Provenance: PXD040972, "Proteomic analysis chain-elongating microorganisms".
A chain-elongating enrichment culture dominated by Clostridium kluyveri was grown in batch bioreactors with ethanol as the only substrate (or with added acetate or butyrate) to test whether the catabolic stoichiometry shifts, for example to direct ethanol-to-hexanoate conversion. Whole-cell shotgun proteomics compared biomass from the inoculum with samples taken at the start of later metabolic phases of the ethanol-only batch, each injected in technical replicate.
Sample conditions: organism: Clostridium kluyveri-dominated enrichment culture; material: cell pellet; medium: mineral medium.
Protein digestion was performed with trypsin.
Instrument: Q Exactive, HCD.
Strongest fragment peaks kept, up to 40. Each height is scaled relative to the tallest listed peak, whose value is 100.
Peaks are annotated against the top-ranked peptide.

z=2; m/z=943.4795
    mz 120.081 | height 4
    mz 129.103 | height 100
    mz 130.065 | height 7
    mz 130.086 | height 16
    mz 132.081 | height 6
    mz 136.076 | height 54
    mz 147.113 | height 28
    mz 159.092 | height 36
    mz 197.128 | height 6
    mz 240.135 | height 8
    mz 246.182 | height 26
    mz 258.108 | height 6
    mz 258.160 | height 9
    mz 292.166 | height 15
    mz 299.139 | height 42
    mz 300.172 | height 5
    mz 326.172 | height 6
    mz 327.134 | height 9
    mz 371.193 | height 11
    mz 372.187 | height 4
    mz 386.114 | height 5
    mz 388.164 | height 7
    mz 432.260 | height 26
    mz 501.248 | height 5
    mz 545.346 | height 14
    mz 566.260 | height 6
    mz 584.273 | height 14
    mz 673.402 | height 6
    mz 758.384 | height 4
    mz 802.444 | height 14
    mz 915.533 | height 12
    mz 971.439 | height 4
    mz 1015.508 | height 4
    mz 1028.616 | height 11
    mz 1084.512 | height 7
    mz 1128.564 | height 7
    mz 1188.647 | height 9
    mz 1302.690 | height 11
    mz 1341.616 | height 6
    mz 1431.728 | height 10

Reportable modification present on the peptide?
Yes: carbamidomethylation on C6.

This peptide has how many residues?
Peptide length = 14 residues.

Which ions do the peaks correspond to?
y1 +K at 147.113; y2 +V at 246.182; y3 +W at 432.260; y4 +L at 545.346; y5 +Q at 673.402; y6 +E at 802.444; y7 +I at 915.533; y8 +L at 1028.616; y9 +C(cam) at 1188.647; y10 +N at 1302.690; y11 +E at 1431.728; b2 +YY at 327.134; b4 +KE at 584.273; b7 +NC(cam)L at 971.439; b8 +I at 1084.512; b10 +EQ at 1341.616; y1-H2O at 129.103; y1-NH3 at 130.086; b4-H2O at 566.260; a2 at 299.139; int. EQ at 258.108; int. YK at 292.166; int. LW at 300.172; int. IEQ at 371.193; int. KEN at 372.187; int. NC(cam)L at 388.164; int. NC(cam)LI at 501.248; imm. Y at 136.076; imm. W at 159.092

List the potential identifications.
YYKENC(cam)LIEQLWVK, 0.99

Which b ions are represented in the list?
b2, b4, b7, b8 and b10.